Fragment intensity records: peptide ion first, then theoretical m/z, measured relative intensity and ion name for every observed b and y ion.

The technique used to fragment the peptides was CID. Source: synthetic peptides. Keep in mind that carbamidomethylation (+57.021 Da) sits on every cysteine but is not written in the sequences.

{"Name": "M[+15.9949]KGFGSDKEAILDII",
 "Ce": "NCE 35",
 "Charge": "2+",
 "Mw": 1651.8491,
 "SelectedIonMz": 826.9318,
 "mz": [276.138,473.297,480.228,515.295,537.249,590.787,647.329,657.418,704.842,739.308,753.414,761.385,786.461,867.403,914.556,996.445,1067.483,1116.615,1173.636,1180.567,1293.651,1320.705,1377.726,1408.678],
 "intensity": [1,1,2,6,2,7,21,1,58,7,3,100,2,2,4,2,4,1,2,10,2,1,3,2],
 "ion": ["b2","y4","b4","y9^2","b5","b11^2","b12^2","y6","b13^2","b7","y14^2","b14^2","y7","b8","y8","b9","b10","y10","y11","b11","b12","y12","y13","b13"]}

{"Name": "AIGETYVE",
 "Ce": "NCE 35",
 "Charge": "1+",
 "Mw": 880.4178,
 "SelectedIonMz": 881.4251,
 "mz": [371.193,472.240,511.240,635.304,640.282,697.304,734.372,810.388],
 "intensity": [2,6,6,47,2,12,100,6],
 "ion": ["b4","b5","y4","b6","y5","y6","b7","y7"]}

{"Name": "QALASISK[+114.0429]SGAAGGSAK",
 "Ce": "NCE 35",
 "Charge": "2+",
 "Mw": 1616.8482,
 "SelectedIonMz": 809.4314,
 "mz": [305.182,313.187,362.203,384.224,419.225,471.256,474.249,490.262,517.765,529.285,561.299,584.340,600.323,617.823,618.321,628.833,653.341,657.344,671.372,700.860,705.353,709.884,736.379,745.402,913.510,947.490,1000.542,1034.522,1057.564,1128.601,1147.607,1199.638,1234.639,1256.659,1305.676,1400.713,1418.760,1471.750],
 "intensity": [1,6,4,5,17,3,4,21,2,3,11,7,4,15,39,2,21,1,4,6,62,28,4,22,13,25,10,100,5,9,22,11,28,4,16,3,4,1],
 "ion": ["y3","b3","y4","b4","y5","b5","y10^2","y6","y11^2","b10^2","y7","b6","b12^2","y13^2","y8","b13^2","y14^2","b14^2","b7","b15^2","y9","y15^2","b16^2","y16^2","b8","y10","b9","y11","b10","b11","y12","b12","y13","b13","y14","b15","y15","b16"]}

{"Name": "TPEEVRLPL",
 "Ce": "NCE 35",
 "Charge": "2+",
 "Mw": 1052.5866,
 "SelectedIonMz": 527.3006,
 "mz": [199.108,229.155,328.150,342.239,356.685,413.227,428.250,457.193,461.753,476.777,498.340,556.261,597.408,712.362,726.451,825.446,855.493,922.499,952.546],
 "intensity": [11,44,7,7,4,9,3,13,34,100,46,6,29,9,24,44,28,3,3],
 "ion": ["b2","y2","b3","y3","b6^2","b7^2","y7^2","b4","b8^2","y8^2","y4","b5","y5","b6","y6","b7","y7","b8","y8"]}

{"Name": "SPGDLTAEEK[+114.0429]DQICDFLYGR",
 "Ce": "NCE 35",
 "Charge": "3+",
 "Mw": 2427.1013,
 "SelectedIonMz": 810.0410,
 "mz": [232.140,242.114,357.140,395.204,465.711,470.225,508.288,522.253,571.272,571.770,586.282,629.283,642.309,643.795,655.356,693.313,749.855,764.864,770.383,771.352,829.870,887.383,893.907,900.395,929.425,930.414,960.918,979.949,1017.460,1036.491,1043.498,1094.005,1098.991,1122.516,1127.502,1142.532,1171.042,1171.556,1257.559,1286.583,1385.618,1498.702],
 "intensity": [3,1,10,20,2,9,17,3,9,4,2,6,8,3,26,7,15,14,28,19,8,6,7,13,22,100,3,31,7,21,26,8,3,12,2,8,1,9,6,7,3,2],
 "ion": ["y2","b3","b4","y3","y7^2","b5","y4","y8^2","b6","b10^2","y9^2","b11^2","b7","y10^2","y5","b12^2","b13^2","y11^2","y6","b8","b14^2","b15^2","y13^2","b9","y14^2","y7","b16^2","y15^2","b17^2","y16^2","y8","y17^2","b18^2","y18^2","b19^2","b10","y19^2","y9","b11","y10","b12","b13"]}